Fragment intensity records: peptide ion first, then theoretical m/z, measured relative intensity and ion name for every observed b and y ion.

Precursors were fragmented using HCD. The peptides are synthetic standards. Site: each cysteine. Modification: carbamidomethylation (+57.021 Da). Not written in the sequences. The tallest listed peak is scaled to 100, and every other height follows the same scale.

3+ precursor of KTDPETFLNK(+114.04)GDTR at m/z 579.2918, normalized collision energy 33
| 173.092 | 2 | b3^2+
| 175.119 | 8 | y1
| 230.150 | 3 | b2
| 276.167 | 100 | y2
| 336.664 | 2 | b6^2+
| 345.177 | 19 | b3
| 345.680 | 9 | y5^2+
| 391.194 | 6 | y3
| 402.702 | 7 | y6^2+
| 442.230 | 1 | b4
| 448.215 | 66 | y4
| 459.244 | 6 | y7^2+
| 532.778 | 3 | y8^2+
| 571.272 | 14 | b5
| 583.302 | 1 | y9^2+
| 644.830 | 3 | b10^2+
| 672.320 | 27 | b6
| 690.353 | 31 | y5
| 696.349 | 14 | y11^2+
| 730.854 | 1 | b12^2+
| 753.863 | 2 | y12^2+
| 804.396 | 67 | y6
| 819.388 | 38 | b7
| 917.480 | 23 | y7
| 932.472 | 11 | b8
| 1046.515 | 6 | b9
| 1064.548 | 12 | y8
| 1165.596 | 8 | y9
| 1294.639 | 2 | y10
| 1391.691 | 1 | y11

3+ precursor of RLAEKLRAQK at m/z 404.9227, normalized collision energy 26
| 147.113 | 19 | y1
| 341.230 | 12 | b3
| 356.229 | 12 | b6^2+
| 372.248 | 19 | y6^2+
| 434.280 | 6 | b7^2+
| 469.798 | 6 | b8^2+
| 470.272 | 31 | b4
| 502.310 | 6 | y4
| 533.828 | 100 | b9^2+
| 598.367 | 19 | b5
| 615.394 | 19 | y5

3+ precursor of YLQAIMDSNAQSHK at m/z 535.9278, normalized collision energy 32
| 147.113 | 21 | y1
| 277.155 | 55 | b2
| 284.172 | 29 | y2
| 285.653 | 4 | y5^2+
| 342.675 | 3 | y6^2+
| 371.204 | 43 | y3
| 386.191 | 20 | y7^2+
| 405.213 | 29 | b3
| 443.704 | 25 | y8^2+
| 476.250 | 22 | b4
| 499.262 | 23 | y4
| 509.225 | 79 | y9^2+
| 565.767 | 27 | y10^2+
| 570.299 | 37 | y5
| 589.334 | 8 | b5
| 601.285 | 35 | y11^2+
| 665.314 | 18 | y12^2+
| 684.342 | 26 | y6
| 720.375 | 2 | b6
| 721.856 | 7 | y13^2+
| 771.374 | 62 | y7
| 835.402 | 2 | b7
| 886.401 | 93 | y8
| 922.434 | 2 | b8
| 1017.442 | 100 | y9
| 1130.526 | 29 | y10
| 1201.563 | 14 | y11

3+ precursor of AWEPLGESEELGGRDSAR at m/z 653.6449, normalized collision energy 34
| 175.119 | 8 | y1
| 258.124 | 37 | b2
| 333.188 | 14 | y3
| 387.166 | 4 | b3
| 416.225 | 3 | y8^2+
| 448.215 | 2 | y4
| 480.746 | 4 | y9^2+
| 545.268 | 3 | y10^2+
| 588.784 | 16 | y11^2+
| 653.305 | 6 | y12^2+
| 654.325 | 4 | b6
| 681.816 | 37 | y13^2+
| 738.358 | 17 | y14^2+
| 786.884 | 100 | y15^2+
| 831.443 | 2 | y8
| 851.406 | 19 | y16^2+
| 1241.568 | 2 | b11

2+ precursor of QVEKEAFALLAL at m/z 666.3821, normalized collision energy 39
| 132.102 | 89 | y1
| 203.139 | 100 | y2
| 228.134 | 24 | b2
| 357.177 | 19 | b3
| 416.714 | 7 | b7^2+
| 452.232 | 17 | b8^2+
| 485.272 | 9 | b4
| 508.774 | 5 | b9^2+
| 614.314 | 8 | b5
| 685.352 | 23 | b6
| 832.420 | 12 | b7
| 903.457 | 67 | b8
| 1016.541 | 36 | b9

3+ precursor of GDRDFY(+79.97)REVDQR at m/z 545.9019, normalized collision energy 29
| 175.119 | 3 | y1
| 303.178 | 56 | y2
| 418.204 | 1 | y3
| 444.184 | 4 | b4
| 495.695 | 3 | b7^2+
| 517.273 | 2 | y4
| 560.216 | 3 | b8^2+
| 596.761 | 6 | y8^2+
| 609.751 | 5 | b9^2+
| 654.274 | 4 | y9^2+
| 667.264 | 100 | b10^2+
| 731.293 | 2 | b11^2+

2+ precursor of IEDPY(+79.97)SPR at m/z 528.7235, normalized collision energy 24
| 243.134 | 52 | b2
| 272.172 | 2 | y2
| 350.147 | 51 | y5^2+
| 358.161 | 32 | b3
| 359.204 | 1 | y3
| 407.660 | 43 | y6^2+
| 472.181 | 7 | y7^2+
| 602.233 | 4 | y4
| 699.286 | 87 | y5
| 814.313 | 100 | y6
| 943.356 | 15 | y7

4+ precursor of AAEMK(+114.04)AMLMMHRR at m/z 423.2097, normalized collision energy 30
| 143.081 | 23 | b2
| 175.119 | 15 | y1
| 234.643 | 1 | y3^2+
| 272.124 | 9 | b3
| 300.163 | 3 | y4^2+
| 365.684 | 11 | y5^2+
| 403.165 | 2 | b4
| 422.226 | 35 | y6^2+
| 468.279 | 1 | y3
| 473.572 | 9 | y10^3+
| 487.746 | 48 | y7^2+
| 523.264 | 100 | y8^2+
| 540.265 | 1 | y12^3+
| 599.319 | 3 | y4
| 644.333 | 20 | y9^2+
| 709.854 | 18 | y10^2+
| 716.340 | 2 | b6
| 730.360 | 2 | y5
| 774.375 | 2 | y11^2+

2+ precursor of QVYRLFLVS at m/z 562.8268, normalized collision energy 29
| 106.050 | 3 | y1
| 205.118 | 24 | y2
| 404.229 | 7 | b6^2+
| 460.771 | 8 | b7^2+
| 660.383 | 5 | b5
| 807.451 | 32 | b6
| 897.519 | 35 | y7
| 920.535 | 100 | b7
| 1019.604 | 8 | b8

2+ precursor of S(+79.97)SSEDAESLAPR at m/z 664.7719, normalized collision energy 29
| 175.119 | 17 | y1
| 255.038 | 10 | b2
| 272.172 | 83 | y2
| 343.209 | 75 | y3
| 456.293 | 22 | y4
| 543.325 | 100 | y5
| 586.139 | 7 | b5
| 672.367 | 87 | y6
| 743.405 | 69 | y7
| 858.432 | 96 | y8
| 987.474 | 38 | y9
| 1074.506 | 16 | y10

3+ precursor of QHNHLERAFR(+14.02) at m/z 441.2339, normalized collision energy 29
| 189.135 | 12 | y1
| 266.125 | 3 | b2
| 282.174 | 7 | y4^2+
| 346.696 | 10 | y5^2+
| 403.238 | 22 | y6^2+
| 407.240 | 5 | y3
| 471.767 | 42 | y7^2+
| 528.789 | 100 | y8^2+
| 567.284 | 3 | b9^2+
| 597.318 | 14 | y9^2+

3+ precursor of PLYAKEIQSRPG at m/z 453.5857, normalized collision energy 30
| 173.092 | 100 | y2
| 211.144 | 36 | b2
| 329.193 | 12 | y3
| 374.207 | 13 | b3
| 416.225 | 37 | y4
| 445.245 | 12 | b4
| 457.756 | 39 | y8^2+
| 493.275 | 39 | y9^2+
| 544.284 | 61 | y5
| 574.807 | 83 | y10^2+
| 631.349 | 70 | y11^2+
| 657.368 | 50 | y6
| 786.410 | 51 | y7
| 914.505 | 15 | y8
| 985.543 | 16 | y9

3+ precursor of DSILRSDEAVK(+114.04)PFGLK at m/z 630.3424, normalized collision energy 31
| 147.113 | 11 | y1
| 203.066 | 8 | b2
| 260.197 | 3 | y2
| 281.173 | 4 | y5^2+
| 316.150 | 3 | b3
| 317.218 | 11 | y3
| 402.242 | 17 | y6^2+
| 451.777 | 16 | y7^2+
| 458.722 | 4 | b8^2+
| 464.287 | 6 | y4
| 487.295 | 6 | y8^2+
| 494.241 | 5 | b9^2+
| 551.816 | 1 | y9^2+
| 561.340 | 100 | y5
| 585.336 | 5 | b5
| 664.844 | 6 | b11^2+
| 730.896 | 10 | y12^2+
| 787.438 | 48 | y13^2+
| 803.477 | 42 | y6
| 843.981 | 25 | y14^2+
| 871.957 | 2 | b15^2+
| 887.497 | 3 | y15^2+
| 902.546 | 13 | y7
| 916.437 | 28 | b8
| 973.583 | 5 | y8
| 987.474 | 45 | b9
| 1086.543 | 30 | b10
| 1328.680 | 2 | b11

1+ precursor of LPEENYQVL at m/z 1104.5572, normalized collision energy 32
| 132.102 | 9 | y1
| 211.144 | 46 | b2
| 340.187 | 48 | b3
| 359.229 | 7 | y3
| 469.229 | 58 | b4
| 583.272 | 97 | b5
| 746.336 | 100 | b6
| 874.394 | 72 | b7
| 973.463 | 22 | b8
| 991.473 | 10 | y8